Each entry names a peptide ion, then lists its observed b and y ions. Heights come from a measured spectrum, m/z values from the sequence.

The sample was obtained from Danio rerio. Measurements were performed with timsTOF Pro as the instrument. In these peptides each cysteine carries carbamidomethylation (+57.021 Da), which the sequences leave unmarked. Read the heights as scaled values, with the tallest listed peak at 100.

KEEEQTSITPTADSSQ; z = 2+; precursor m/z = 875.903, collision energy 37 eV
234.108	46	y2
321.140	42	y3
387.187	20	b3
436.167	41	y4
507.205	37	y5
516.230	20	b4
608.252	27	y6
644.289	26	b5
705.305	100	y7
745.336	34	b6
806.353	71	y8
832.368	40	b7
919.437	28	y9
945.452	33	b8
1006.469	36	y10
1046.500	41	b9
1107.516	18	y11
1235.575	8	y12
1244.600	8	b11
1315.638	29	b12
1430.665	19	b13
1604.729	8	b15

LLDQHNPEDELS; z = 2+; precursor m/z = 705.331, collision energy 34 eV
219.134	100	y2
227.175	40	b2
342.202	27	b3
348.177	38	y3
463.203	29	y4
470.261	11	b4
592.246	31	y5
607.320	55	b5
689.299	17	y6
721.363	73	b6
803.342	9	y7
940.401	34	y8
947.458	23	b8
1062.485	19	b9
1183.486	8	y10
1191.528	36	b10

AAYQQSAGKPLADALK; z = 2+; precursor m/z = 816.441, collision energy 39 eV
260.197	60	y2
306.145	34	b3
331.234	100	y3
434.203	67	b4
446.261	83	y4
517.298	35	y5
562.262	47	b5
630.382	15	y6
649.294	51	b6
720.331	10	b7
727.435	82	y7
777.353	28	b8
855.530	16	y8
905.448	48	b9
912.551	60	y9
983.588	27	y10
1070.620	12	y11
1198.679	21	y12
1301.648	33	b13
1326.738	10	y13
1372.686	39	b14

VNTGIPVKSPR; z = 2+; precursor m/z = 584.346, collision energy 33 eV
214.119	9	b2
272.172	20	y2
315.166	17	b3
359.204	15	y3
372.188	16	b4
485.272	15	b5
487.299	28	y4
586.367	19	y5
681.393	9	b7
683.420	100	y6
796.504	7	y7
853.525	18	y8
954.573	6	y9